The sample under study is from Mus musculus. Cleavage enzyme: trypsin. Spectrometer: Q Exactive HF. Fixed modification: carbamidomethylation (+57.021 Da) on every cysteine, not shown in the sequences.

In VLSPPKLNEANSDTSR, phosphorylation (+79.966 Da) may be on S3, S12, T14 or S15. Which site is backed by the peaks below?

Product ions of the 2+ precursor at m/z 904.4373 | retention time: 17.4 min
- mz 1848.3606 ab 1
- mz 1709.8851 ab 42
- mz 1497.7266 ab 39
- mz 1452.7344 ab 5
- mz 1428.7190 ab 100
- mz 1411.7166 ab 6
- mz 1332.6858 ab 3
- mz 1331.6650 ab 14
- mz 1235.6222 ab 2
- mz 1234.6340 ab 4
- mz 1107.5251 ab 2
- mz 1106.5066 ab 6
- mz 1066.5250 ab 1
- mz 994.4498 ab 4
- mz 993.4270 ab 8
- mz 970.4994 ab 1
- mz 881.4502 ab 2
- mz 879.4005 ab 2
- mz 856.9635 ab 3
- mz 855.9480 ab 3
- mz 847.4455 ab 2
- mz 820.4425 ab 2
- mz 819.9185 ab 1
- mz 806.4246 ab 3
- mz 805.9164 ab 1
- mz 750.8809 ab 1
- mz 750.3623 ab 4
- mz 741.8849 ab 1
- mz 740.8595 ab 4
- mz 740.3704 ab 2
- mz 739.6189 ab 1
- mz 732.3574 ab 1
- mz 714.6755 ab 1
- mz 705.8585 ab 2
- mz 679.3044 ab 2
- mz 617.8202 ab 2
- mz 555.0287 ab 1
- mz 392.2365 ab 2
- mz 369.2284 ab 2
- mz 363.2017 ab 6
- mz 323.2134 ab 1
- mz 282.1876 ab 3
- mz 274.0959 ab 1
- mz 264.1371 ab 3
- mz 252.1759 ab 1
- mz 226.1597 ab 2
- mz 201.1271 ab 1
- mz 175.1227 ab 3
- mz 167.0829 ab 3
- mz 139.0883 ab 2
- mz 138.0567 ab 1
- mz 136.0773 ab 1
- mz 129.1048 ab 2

Looking at y9 at 993.4270, y12 at 1331.6650 and y13 at 1428.7190, the match is with S3, not with S12. With the modification on S3 there is a fit to y9 at 993.4270, y12 at 1331.6650 and y13 at 1428.7190; with it on T14 there is not. For y9 at 993.4270, y12 at 1331.6650 and y13 at 1428.7190, S3 gives a match and placement on S15 gives none. The modification is assigned to S3: VLS(ph)PPKLNEANSDTSR.

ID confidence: 99%
Interpreted peaks:
- 175.1227: y1
- 363.2017: y3
- 679.3044: y6
- 705.8585: y13-H2O(2+)
- 805.9164: y15-H3PO4(2+)
- 993.4270: y9
- 1106.5066: y10
- 1331.6650: y12
- 1428.7190: y13
- 1497.7266: y14-H3PO4